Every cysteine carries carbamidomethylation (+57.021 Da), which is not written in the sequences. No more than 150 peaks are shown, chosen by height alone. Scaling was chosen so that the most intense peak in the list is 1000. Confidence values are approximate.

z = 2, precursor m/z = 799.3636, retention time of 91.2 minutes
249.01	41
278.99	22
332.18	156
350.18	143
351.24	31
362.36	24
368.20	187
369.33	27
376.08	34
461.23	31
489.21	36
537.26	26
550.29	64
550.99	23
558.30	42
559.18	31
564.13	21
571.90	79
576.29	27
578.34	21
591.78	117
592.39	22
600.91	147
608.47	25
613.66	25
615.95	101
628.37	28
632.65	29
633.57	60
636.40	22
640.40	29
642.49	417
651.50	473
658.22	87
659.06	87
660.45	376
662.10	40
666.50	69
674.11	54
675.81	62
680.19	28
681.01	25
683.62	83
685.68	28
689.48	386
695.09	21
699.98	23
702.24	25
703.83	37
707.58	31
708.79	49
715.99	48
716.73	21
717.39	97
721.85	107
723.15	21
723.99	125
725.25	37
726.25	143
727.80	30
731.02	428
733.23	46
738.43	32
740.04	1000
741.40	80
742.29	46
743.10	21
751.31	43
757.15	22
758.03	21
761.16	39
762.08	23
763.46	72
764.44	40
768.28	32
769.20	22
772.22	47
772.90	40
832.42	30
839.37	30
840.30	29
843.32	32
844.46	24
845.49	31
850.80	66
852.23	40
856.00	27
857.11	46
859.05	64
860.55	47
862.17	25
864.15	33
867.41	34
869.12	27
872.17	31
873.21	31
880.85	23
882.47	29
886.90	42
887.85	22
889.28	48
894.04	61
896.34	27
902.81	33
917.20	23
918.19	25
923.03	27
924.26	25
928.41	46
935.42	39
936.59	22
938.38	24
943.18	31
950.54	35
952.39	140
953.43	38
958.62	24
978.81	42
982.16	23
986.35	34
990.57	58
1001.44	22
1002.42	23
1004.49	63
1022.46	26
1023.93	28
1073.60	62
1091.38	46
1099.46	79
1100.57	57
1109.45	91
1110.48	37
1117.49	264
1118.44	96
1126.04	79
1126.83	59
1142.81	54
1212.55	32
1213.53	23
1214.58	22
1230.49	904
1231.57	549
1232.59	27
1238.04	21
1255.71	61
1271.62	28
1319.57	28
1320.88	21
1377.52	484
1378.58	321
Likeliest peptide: DYPISSGHEMIFTT
Estimated confidence: secure
Formula: C71H104N16O24S
Error: -0.2 ppm
Cleavages seen: 11 of 13
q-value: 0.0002
Taxon: Schizosaccharomyces pombe
Observed mass: 1596.713 Da
Order not fixed by the main ion series: D1-Y2, G7-H8
Annotated peaks: 278.99 is b(2) | 350.18 is y(3)-H2O | 351.24 is y(3)-H2O iso1 | 368.20 is y(3) | 369.33 is y(3) iso1 | 376.08 is b(3) | 461.23 is a(4) | 489.21 is b(4) | 558.30 is b(5)-H2O | 576.29 is b(5) | 615.95 is b(11)^2+ | 651.50 is y(12)-H2O^2+ | 660.45 is y(12)^2+ | 689.48 is b(12)^2+ | 702.24 is b(7)-H2O | 740.04 is b(13)^2+ | 741.40 is y(6) | 742.29 is y(6) iso1 | 839.37 is b(8)-H2O | 935.42 is y(8) | 936.59 is y(8) iso1 | 986.35 is b(9) | 1022.46 is y(9) | 1099.46 is b(10)-H2O | 1100.57 is b(10)-H2O iso1 | 1109.45 is y(10) | 1110.48 is y(10) iso1 | 1117.49 is b(10) | 1118.44 is b(10) iso1 | 1212.55 is b(11)-H2O | 1213.53 is b(11)-H2O iso1 | 1230.49 is b(11) | 1231.57 is b(11) iso1 | 1319.57 is y(12) | 1377.52 is b(12) | 1378.58 is b(12) iso1

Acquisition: Sample organism: Schizosaccharomyces pombe OY26. Experimental condition: strain: oy26; material: whole cell lysate; extract: in-gel digest with AspN. Proteolytic enzyme: Asp-N. The peptide ions were fragmented by CID; the mass spectrometer was LTQ Orbitrap Elite. Fragment tolerance: 0.5 m/z.